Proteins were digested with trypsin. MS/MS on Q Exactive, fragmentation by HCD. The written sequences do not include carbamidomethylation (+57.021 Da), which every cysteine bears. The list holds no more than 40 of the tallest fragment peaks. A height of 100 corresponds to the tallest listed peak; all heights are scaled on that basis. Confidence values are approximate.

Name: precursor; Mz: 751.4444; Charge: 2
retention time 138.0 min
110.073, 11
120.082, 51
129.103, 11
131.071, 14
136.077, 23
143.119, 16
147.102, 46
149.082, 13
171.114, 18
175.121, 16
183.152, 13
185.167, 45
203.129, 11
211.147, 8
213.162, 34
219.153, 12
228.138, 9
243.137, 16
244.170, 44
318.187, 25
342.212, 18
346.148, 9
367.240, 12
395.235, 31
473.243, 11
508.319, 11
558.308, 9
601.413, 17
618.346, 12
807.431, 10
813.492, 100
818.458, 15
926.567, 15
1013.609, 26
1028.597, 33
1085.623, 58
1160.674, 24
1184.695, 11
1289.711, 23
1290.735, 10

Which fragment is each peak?
m/z 120.082: imm(F)
m/z 175.121: y1
m/z 185.167: a2
m/z 213.162: b2
m/z 342.212: b3
m/z 558.308: b5-H2O
m/z 601.413: y5
m/z 813.492: y7
m/z 926.567: y8
m/z 1013.609: y9
m/z 1160.674: y10
m/z 1289.711: y11

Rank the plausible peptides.
- VIEFSIPDSLLIR | very high

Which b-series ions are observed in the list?
b2 and b3.

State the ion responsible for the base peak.
Identity of m/z 813.492: y7 - the last 7 residues (PDSLLIR), charge 1+.

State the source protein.
Adenylate kinase 2, mitochondrial (AK2, P54819), residues 125 to 137.